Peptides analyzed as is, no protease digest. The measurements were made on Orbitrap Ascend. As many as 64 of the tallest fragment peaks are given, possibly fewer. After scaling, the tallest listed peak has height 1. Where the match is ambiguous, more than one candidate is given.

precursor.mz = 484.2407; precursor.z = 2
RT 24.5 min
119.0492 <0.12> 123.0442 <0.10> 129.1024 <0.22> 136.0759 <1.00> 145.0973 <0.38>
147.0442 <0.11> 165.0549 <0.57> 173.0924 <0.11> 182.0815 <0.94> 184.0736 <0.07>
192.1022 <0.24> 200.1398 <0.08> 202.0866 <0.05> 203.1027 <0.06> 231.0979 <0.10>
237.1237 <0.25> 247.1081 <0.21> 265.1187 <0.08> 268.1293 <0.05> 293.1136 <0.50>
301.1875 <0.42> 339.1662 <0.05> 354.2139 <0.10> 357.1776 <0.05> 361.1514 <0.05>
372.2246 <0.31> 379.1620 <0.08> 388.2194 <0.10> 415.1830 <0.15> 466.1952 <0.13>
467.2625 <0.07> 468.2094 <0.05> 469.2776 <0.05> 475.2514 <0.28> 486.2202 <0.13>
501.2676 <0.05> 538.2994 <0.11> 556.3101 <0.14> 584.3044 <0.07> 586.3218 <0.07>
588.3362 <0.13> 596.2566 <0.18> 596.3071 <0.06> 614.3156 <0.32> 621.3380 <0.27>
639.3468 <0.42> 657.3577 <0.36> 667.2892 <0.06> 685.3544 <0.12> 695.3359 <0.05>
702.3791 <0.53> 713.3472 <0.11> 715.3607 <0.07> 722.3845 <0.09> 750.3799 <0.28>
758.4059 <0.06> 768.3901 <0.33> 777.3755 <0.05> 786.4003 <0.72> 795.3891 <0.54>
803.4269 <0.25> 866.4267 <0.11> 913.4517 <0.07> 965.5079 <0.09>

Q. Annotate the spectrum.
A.
| m/z | ion |
|---|---|
| 182.0815 | y1 |
| 596.2566 | y5 |
| 667.2892 | y6 |
| 795.3891 | y7 |
| 866.4267 | y8 |
| 173.0924 | b2 |
| 301.1875 | b3 |
| 372.2246 | b4 |
| 469.2776 | b5 |
| 556.3101 | b6 |
| 657.3577 | b7 |
| 786.4003 | b8 |
| 293.1136 | y2-H2O |
| 777.3755 | y7-H2O |
| 354.2139 | b4-H2O |
| 538.2994 | b6-H2O |
| 639.3468 | b7-H2O |
| 768.3901 | b8-H2O |
| 145.0973 | a2 |
| 758.4059 | a8 |
| 200.1398 | internal AK |
| 203.1027 | internal TE-CO |
| 231.0979 | internal TE |
| 357.1776 | internal APST |
| 415.1830 | internal PSTE |
| 136.0759 | imm Y |

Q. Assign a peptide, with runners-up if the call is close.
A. TAKAPSTEY (confident)